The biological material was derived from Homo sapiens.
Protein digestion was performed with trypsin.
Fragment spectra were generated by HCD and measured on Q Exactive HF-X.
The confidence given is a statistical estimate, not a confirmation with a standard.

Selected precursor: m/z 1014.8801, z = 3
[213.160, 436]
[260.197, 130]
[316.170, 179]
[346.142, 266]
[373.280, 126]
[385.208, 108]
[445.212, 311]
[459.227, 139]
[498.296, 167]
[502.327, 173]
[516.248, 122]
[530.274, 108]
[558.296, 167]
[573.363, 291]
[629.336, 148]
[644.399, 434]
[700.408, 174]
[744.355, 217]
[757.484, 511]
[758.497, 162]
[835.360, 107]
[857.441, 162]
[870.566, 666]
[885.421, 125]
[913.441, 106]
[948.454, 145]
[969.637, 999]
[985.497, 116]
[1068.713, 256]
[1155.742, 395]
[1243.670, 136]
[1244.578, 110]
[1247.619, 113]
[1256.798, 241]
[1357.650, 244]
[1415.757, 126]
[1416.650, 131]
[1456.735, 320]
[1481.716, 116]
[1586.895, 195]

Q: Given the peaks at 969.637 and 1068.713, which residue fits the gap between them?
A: The two peaks differ by 99.076; this matches valine (V), residue mass 99.068.

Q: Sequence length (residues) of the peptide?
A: The peptide is 29 residues long.

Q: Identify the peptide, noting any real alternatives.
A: VLCELADLQDKEVGDGTTSVVIIAAELLK
Reliability: 99%
Other contenders: none

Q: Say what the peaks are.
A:
969.637	y9
870.566	y8
757.484	y7
213.160	b2
644.399	y6
1155.742	y11
1456.735	b13
445.212	b4
573.363	y5
346.142	internal LCE
1068.713	y10
1357.650	b12
1256.798	y12
744.355	b7
1586.895	y16
316.170	b3
502.327	y4
558.296	b5
857.441	b8
629.336	b6
459.227	internal LCEL
260.197	y2
373.280	y3
1415.757	y27^2+
885.421	b17-NH3^2+
985.497	b9
385.208	internal IAAE

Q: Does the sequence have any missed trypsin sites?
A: No cut occurred after K11, so the count is 1.